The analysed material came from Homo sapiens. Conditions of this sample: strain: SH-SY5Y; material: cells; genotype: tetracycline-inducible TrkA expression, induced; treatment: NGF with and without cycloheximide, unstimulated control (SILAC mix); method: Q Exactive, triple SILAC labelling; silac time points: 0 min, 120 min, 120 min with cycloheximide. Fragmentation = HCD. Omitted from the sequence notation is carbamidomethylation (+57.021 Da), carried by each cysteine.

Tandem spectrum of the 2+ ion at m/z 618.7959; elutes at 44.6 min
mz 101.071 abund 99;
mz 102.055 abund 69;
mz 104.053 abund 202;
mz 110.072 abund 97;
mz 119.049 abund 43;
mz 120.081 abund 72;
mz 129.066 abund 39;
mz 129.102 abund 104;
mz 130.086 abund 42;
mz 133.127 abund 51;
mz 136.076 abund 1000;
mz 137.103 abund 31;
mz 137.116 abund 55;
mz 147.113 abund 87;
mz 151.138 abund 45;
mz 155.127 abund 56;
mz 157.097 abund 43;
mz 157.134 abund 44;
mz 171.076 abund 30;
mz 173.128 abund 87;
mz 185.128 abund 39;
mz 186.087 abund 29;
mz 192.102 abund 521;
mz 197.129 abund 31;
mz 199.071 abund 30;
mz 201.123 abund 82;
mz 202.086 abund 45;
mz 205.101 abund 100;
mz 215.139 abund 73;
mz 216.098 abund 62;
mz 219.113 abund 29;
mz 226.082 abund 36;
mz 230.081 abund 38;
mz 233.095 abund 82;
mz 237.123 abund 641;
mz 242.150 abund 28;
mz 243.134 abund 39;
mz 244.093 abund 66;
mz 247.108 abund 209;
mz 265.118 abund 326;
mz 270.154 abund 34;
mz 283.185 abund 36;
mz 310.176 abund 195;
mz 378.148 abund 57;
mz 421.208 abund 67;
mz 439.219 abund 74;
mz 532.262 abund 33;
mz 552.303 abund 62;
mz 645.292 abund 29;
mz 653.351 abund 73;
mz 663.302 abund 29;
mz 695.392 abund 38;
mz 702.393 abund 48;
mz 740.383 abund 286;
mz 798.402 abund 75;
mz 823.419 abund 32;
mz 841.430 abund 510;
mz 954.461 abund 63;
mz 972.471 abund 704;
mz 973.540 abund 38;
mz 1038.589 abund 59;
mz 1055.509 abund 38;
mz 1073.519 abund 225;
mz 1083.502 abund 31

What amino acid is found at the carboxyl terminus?
Lysine (K).

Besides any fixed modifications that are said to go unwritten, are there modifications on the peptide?
No modification to report.

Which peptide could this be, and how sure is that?
#1 YTMTSTLEYK (almost certain, 99%)

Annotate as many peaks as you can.
mz,ion
102.055,Imm-E
104.053,Imm-M
129.102,y1-H2O+
130.086,y1-NH3+
136.076,Imm-Y
147.113,y1+
197.129,int(TL-H2O)
205.101,int(TM-CO)
215.139,int(TL)
233.095,int(TM)
237.123,a2+
243.134,int(LE)
247.108,b2-H2O+
265.118,b2+
310.176,y2+
378.148,b3-H2O+
421.208,y3-H2O+
439.219,y3+
552.303,y4+
653.351,y5+
740.383,y6+
823.419,y7-H2O+
841.430,y7+
954.461,y8-H2O+
972.471,y8+
1055.509,y9-H2O+
1073.519,y9+

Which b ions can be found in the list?
b2.

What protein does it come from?
CD166 antigen (ALCAM, Q13740), residues 199 to 208.